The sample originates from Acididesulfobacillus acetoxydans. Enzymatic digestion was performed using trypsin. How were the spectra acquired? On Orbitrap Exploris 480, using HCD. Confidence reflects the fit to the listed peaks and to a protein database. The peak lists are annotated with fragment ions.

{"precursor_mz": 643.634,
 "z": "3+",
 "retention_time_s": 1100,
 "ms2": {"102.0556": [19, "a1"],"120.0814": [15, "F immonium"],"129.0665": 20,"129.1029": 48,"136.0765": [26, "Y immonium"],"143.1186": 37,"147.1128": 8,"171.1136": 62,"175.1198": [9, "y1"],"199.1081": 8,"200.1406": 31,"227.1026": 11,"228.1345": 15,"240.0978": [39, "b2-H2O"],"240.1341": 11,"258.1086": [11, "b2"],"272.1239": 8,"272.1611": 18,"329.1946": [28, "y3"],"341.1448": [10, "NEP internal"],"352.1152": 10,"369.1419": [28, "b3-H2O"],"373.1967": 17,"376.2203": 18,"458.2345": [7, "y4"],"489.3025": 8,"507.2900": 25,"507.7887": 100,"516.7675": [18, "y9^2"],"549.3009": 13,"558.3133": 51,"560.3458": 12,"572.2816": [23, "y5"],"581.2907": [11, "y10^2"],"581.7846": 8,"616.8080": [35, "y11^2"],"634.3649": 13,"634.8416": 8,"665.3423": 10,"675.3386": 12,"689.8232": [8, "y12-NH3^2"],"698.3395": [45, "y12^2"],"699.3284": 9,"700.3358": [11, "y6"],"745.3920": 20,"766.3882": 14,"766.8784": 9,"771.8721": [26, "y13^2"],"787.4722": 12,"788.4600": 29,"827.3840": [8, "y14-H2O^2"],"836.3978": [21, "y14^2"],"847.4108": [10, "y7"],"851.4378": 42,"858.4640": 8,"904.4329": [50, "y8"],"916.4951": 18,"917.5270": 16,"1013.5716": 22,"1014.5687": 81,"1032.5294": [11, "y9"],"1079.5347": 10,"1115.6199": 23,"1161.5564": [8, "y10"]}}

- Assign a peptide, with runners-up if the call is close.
    EQEFYAEKGFQNEPGR (99%)
Likely interfering peptide: AVTPENLAITQK (2+), giving y1 147.1128, b2 171.1136, b3 272.1611, y3 376.2203, y4 489.3025, y5 560.3458, y7 787.4722, y9 1013.5716